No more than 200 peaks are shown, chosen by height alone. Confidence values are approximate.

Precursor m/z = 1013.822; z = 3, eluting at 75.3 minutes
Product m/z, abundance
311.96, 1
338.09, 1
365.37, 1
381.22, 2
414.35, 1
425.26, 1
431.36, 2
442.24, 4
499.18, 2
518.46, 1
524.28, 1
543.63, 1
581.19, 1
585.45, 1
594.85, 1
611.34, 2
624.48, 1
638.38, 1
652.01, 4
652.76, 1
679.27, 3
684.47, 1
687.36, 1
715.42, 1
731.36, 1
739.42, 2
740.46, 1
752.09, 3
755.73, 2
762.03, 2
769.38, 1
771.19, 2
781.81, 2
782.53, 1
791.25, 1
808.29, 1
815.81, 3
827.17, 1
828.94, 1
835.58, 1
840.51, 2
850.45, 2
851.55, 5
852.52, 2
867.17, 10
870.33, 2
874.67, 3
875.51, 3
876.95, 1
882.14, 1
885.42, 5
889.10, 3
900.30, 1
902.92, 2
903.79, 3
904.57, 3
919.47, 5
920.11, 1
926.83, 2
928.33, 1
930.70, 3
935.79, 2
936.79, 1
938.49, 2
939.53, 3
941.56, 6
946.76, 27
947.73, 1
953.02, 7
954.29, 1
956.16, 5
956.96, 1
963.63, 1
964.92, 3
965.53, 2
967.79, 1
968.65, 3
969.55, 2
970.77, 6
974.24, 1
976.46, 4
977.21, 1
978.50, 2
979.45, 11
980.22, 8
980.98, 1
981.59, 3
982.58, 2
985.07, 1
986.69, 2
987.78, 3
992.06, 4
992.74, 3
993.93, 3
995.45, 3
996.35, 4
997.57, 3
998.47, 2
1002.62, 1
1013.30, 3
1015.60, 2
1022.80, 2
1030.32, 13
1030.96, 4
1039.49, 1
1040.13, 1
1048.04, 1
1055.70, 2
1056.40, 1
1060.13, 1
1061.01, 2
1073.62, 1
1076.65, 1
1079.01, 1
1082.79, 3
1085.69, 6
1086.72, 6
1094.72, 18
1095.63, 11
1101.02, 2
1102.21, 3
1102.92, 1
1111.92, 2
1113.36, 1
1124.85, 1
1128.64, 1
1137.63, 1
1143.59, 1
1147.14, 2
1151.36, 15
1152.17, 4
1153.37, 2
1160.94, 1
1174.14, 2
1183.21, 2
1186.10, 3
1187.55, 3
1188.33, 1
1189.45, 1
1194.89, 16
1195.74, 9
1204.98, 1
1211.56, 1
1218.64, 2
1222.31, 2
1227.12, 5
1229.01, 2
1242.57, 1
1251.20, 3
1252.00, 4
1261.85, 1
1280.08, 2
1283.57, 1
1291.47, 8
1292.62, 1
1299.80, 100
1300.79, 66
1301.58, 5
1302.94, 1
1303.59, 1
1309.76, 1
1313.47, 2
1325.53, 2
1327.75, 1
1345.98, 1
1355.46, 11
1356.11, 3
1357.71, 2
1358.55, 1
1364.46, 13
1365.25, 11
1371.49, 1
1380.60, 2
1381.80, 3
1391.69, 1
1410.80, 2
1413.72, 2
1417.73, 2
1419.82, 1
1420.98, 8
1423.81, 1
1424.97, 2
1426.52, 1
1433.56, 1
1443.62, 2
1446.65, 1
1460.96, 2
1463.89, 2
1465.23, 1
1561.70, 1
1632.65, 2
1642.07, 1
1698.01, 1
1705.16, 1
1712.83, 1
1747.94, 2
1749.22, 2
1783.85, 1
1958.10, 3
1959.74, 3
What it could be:
#1 IAQEPISLETPIGEEEDSHLGDFIEDR (almost certain, 99%)
Mods: none
Monoisotopic mass: 3038.4357 Da
Neutral mass: 3038.444 Da
Residues the ladder does not order: I1-Q3, P11-I12, G13-L20, G21-D22, F23-R27
Labelled peaks: 442.24 b4, 679.27 y5, 739.42 b7, 740.46 b7 13C, 851.55 y7, 867.17 y23+++, 874.67 y15++, 979.45 y17++, 981.59 b9, 982.58 b9 13C, 1030.32 y18++ or b19-NH3++, 1094.72 y19++, 1151.36 y20++, 1194.89 y21++, 1251.20 y22++, 1291.47 y23-NH3++, 1299.80 y23++, 1355.46 y24-H2O++ or y24-NH3++, 1364.46 y24++, 1747.94 y15

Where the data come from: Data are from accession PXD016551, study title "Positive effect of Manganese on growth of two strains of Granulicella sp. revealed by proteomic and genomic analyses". The specimen is from Granulicella sp. Proteolytic enzyme: trypsin. Run on LTQ Orbitrap Velos, fragmented with CID. Fragments were measured at unit resolution, so match them within 0.5 m/z.